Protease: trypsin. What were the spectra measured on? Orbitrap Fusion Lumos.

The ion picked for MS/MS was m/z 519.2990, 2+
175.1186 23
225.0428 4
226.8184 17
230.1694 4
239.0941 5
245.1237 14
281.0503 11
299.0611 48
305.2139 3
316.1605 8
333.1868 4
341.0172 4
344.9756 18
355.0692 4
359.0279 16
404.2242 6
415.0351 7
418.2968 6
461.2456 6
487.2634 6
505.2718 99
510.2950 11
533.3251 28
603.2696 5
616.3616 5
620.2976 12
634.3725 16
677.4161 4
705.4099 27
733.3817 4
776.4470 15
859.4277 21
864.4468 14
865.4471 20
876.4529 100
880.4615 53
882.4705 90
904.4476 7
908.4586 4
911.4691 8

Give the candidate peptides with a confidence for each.
[TMTpro]-LDTAASR - almost certain, 99%

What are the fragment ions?
505.27 is y5 | 533.33 is b2 | 705.41 is b4 | 175.12 is y1 | 634.37 is b3 | 776.45 is b5 | 245.12 is y2-NH3 | 620.30 is y6 | 510.30 is prec-H2O++ | 316.16 is y3-NH3 | 418.30 is b1 | 487.26 is y5-H2O | 404.22 is y4 | 603.27 is y6-NH3 | 616.36 is b3-H2O | 677.42 is a4 | 333.19 is y3 | 305.21 is cleaved tag

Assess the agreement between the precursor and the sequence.
The m/z should be 519.2992 in theory, so the error is -0.3 ppm.